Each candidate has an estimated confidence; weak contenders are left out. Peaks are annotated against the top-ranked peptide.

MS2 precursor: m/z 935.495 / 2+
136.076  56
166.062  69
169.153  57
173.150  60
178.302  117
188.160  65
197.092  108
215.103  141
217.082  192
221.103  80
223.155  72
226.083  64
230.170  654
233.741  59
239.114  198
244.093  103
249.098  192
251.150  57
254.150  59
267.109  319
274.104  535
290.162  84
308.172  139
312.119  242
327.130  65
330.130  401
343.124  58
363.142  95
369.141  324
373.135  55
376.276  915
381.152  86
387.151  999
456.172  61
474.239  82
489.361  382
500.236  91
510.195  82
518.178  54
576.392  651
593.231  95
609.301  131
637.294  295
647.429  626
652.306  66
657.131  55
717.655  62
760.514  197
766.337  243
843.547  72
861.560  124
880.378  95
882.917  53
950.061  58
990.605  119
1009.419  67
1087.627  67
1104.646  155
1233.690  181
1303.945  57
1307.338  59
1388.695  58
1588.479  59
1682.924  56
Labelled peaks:
- y1, 376.276
- y2, 489.361
- y3, 576.392
- y4, 647.429
- y5, 760.514
- y6, 861.560
- y7, 990.605
- y8, 1104.646
- y9, 1233.690
- b2, 215.103
- b3, 330.130
- b4, 387.151
- b5, 500.236
- b6, 637.294
- b7, 766.337
- b8, 880.378
- b9, 1009.419
- y6-H2O, 843.547
- y8-NH3, 1087.627
- b2-H2O, 197.092
- b3-H2O, 312.119
- b4-H2O, 369.141
- a6, 609.301
- internal TD, 217.082
- internal LH-CO, 223.155
- internal EN-H2O, 226.083
- internal HE-CO, 239.114
- internal EN, 244.093
- internal HE-H2O, 249.098
- internal LH, 251.150
- internal HE, 267.109
- internal TDG, 274.104
- internal GLH, 308.172
- internal HEN-H2O, 363.142
- internal ENE, 373.135
- internal HEN, 381.152
- internal HENE, 510.195
- whole tag, 230.170
Sequences that fit:
  [Acetyl]-ATDGLHENETLASLK[TMT6plex] [99%]
PTMs: acetylation on the N-terminus and a TMT 6/10/11-plex tag on K15
Theoretical neutral mass: 1868.9683 Da
Bond coverage: 13 of 14
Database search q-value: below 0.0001
Residues the ladder does not order: A1-T2

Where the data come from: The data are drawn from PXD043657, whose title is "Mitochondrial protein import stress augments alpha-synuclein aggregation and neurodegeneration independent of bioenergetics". The sample was prepared from Mus musculus. Sample details: material: spinal cord, Triton X-100 insoluble fraction; extract: 0.5% Triton X-100 insoluble fraction. Enzyme used for proteolysis: trypsin. The instrument used was Orbitrap Fusion Lumos.